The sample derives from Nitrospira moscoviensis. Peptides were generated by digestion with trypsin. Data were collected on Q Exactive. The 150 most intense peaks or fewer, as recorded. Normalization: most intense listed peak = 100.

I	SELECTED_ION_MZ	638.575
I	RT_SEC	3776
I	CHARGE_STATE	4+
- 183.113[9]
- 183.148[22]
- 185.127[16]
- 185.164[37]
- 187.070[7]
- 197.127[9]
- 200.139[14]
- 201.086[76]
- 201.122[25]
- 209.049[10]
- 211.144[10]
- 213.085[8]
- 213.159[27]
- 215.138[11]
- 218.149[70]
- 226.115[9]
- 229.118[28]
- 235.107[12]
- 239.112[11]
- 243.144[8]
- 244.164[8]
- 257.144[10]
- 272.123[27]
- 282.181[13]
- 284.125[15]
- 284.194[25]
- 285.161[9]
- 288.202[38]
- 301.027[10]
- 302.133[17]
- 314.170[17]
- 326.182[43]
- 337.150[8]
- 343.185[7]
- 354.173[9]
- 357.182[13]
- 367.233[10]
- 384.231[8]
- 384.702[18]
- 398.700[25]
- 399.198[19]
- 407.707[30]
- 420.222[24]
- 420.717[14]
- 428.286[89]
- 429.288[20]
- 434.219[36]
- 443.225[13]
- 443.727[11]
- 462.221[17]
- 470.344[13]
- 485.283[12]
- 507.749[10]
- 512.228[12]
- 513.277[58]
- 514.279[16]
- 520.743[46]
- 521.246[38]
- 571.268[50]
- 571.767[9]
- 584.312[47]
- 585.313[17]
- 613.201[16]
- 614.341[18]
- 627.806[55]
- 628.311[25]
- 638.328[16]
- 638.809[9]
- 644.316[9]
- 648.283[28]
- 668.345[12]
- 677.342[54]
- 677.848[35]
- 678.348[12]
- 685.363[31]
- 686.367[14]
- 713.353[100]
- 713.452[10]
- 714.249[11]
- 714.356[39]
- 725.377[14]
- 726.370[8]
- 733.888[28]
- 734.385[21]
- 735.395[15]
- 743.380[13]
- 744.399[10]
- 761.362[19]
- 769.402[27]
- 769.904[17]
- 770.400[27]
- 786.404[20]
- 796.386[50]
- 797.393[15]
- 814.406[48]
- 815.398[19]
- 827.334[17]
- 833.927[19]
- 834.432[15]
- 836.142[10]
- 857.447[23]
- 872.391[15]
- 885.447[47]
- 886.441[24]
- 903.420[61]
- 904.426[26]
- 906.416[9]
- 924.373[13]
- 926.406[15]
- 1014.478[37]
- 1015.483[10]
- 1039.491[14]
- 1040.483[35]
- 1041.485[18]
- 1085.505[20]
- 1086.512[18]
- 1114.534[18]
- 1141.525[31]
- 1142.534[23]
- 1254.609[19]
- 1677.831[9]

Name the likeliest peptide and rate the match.
AGRVEAETAEALVLTHC[Carbamidomethyl]EGEPLAK, very strong, 99%

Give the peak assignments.
internal-PL-CO = 183.15, internal-AL = 185.13, internal-LV-CO = 185.16, internal-EG = 187.07, internal-LT-H2O = 197.13, y2-H2O = 200.14, internal-EA = 201.09, y2-NH3 = 201.12, internal-PL = 211.14, internal-LV = 213.16, internal-LT = 215.14, y2 = 218.15, internal-VE = 229.12, internal-TH = 239.11, b5++ = 257.14, internal-AEA = 272.12, internal-PLA = 282.18, internal-GEP = 284.13, internal-ALV = 284.19, b3 = 285.16, internal-AET = 302.13, internal-EAL = 314.17, b7++ = 357.18, b4 = 384.23, b8-H2O++ = 398.70, b8-H2O++ isotope = 399.20, b8++ = 407.71, y4 = 428.29, y4 isotope = 429.29, b9-H2O++ = 434.22, b9++ = 443.23, b9++ isotope = 443.73, a5 = 485.28, b10++ = 507.75, y9-NH3++ = 512.23, b5 = 513.28, b5 isotope = 514.28, y9++ = 520.74, y9++ isotope = 521.25, y10++ = 571.27, y10++ isotope = 571.77, b6 = 584.31, b6 isotope = 585.31, y6 = 614.34, y11++ = 627.81, y11++ isotope = 628.31, y12-H2O++ = 668.35, y12++ = 677.34, y12++ isotope = 677.85, y12++ 2nd isotope = 678.35, a7 = 685.36, a7 isotope = 686.37, b7 = 713.35, b7 isotope = 714.36, y7-H2O = 725.38, y7-NH3 = 726.37, y13++ = 733.89, y13++ isotope = 734.39, y7 = 743.38, y14++ = 769.40, y14++ isotope = 769.90, y14++ 2nd isotope = 770.40, a8 = 786.40, b8-H2O = 796.39, b8-H2O isotope = 797.39, b8 = 814.41, y15++ = 833.93, y15++ isotope = 834.43, a9 = 857.45, b9 = 885.45, y8 = 903.42, y8 isotope = 904.43, b10 = 1014.48, b10 isotope = 1015.48, y9 = 1040.48, y9 isotope = 1041.49, b11 = 1085.51, b11 isotope = 1086.51, y10 = 1141.53, y10 isotope = 1142.53, y11 = 1254.61

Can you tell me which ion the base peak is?
The signal at m/z 713.353 corresponds to b7, namely the first 7 residues (AGRVEAE), charge 1+.

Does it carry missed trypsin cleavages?
1 left uncut: after R3.

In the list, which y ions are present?
y2, y4, y6, y7, y8, y9, y10, y11, y12, y13, y14 and y15.

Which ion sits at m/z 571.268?
For m/z 571.268, the assignment is y10++: the last 10 residues (THCEGEPLAK), charge 2+.